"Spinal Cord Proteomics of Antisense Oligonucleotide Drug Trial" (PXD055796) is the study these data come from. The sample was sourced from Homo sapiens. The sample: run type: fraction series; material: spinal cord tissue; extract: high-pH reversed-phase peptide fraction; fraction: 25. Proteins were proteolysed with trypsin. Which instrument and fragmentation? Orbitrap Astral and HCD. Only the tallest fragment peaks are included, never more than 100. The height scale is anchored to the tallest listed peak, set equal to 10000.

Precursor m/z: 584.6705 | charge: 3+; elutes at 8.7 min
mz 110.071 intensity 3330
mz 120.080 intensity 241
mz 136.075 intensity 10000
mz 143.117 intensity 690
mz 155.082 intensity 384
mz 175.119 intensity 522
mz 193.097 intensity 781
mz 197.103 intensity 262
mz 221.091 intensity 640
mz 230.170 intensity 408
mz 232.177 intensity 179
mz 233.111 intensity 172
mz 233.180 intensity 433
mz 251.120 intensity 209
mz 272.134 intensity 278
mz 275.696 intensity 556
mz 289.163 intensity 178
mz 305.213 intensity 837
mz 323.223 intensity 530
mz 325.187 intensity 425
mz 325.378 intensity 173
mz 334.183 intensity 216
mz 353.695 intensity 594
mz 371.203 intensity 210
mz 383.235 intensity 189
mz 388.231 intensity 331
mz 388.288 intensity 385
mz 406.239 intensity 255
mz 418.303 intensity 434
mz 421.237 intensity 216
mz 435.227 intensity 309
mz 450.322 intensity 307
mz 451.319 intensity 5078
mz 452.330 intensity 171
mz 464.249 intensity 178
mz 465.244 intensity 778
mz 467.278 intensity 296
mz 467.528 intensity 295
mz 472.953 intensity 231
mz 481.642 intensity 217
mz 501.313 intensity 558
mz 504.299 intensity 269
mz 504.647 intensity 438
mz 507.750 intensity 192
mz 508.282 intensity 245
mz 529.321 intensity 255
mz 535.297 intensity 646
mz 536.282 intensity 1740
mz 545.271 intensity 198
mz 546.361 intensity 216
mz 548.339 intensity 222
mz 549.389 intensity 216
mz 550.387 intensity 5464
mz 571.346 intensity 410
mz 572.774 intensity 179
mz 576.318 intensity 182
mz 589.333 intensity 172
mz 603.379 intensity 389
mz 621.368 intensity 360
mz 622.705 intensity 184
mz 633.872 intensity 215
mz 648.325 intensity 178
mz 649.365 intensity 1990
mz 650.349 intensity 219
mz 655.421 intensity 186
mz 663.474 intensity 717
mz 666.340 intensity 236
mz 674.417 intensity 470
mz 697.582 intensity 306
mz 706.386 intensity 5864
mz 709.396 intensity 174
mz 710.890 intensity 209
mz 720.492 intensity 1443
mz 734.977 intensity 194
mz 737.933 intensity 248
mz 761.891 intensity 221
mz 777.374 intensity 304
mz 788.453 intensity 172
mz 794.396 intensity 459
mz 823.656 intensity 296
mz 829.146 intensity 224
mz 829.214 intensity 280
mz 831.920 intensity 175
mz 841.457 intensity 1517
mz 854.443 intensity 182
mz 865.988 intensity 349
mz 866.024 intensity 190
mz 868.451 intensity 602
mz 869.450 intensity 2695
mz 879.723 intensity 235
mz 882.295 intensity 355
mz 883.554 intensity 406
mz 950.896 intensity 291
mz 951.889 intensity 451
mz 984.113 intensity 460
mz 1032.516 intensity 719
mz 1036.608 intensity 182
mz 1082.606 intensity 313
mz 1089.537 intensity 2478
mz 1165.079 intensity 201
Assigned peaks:
ion	m/z
y1	451.319
y2	550.387
y2^2	275.696
y3	663.474
y4	720.492
y5	883.554
b1	465.244
b2	536.282
b3	649.365
b4	706.386
b5	869.450
b6	1032.516
b7	1089.537
a2	508.282
a3	621.368
a5	841.457
internal-GY-28	193.097
internal-GY	221.091
immonium Y	136.075
whole tag	305.213
Peptide call: (tmtpro)-C(cam)ALGYYGIVK(tmtpro)
How sure: 99%
Close rivals: none in contention
PTMs: a TMTpro tag on the N-terminus, carbamidomethylation on C1 and a TMTpro tag on K10 | Calculated monoisotopic mass: 1750.9937 Da | Bonds covered: 9 of 9 | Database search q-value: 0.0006 | Precursor neutral mass: 1750.990 Da